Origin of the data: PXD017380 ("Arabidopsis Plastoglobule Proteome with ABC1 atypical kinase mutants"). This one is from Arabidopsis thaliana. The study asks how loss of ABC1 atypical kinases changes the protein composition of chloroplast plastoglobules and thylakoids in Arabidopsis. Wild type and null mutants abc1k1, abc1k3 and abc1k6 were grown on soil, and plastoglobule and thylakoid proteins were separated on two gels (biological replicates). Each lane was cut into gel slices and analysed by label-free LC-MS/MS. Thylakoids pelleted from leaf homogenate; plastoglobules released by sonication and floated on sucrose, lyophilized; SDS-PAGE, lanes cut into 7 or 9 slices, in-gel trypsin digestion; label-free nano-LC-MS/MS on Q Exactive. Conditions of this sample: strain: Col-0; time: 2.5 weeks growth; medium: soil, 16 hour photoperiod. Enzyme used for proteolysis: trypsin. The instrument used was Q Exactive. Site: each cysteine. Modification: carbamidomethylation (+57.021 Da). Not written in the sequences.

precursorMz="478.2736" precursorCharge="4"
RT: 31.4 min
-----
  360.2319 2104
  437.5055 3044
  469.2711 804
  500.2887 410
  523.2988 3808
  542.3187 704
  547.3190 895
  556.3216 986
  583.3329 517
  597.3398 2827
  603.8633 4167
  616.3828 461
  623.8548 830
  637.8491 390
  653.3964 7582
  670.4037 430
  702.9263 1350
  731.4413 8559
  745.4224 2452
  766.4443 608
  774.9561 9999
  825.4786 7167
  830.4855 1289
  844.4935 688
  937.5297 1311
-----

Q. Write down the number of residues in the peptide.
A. 17 residues in total.

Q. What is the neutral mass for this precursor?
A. The neutral mass is 1909.065 Da, from (m/z − 1.00728) × 4.

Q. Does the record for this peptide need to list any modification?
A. No modifications to list.

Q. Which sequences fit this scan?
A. YPTSGVVLRPGFIYGKR (confidence 99%)

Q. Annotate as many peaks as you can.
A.
  360.2319 y3
  437.5055 y16++++
  469.2711 y8++
  523.2988 y4
  547.3190 y9++
  603.8633 y10++
  637.8491 b12++
  653.3964 y11++
  702.9263 y12++
  731.4413 y13++
  766.4443 y14-NH3++
  774.9561 y14++
  825.4786 y15++
  937.5297 y8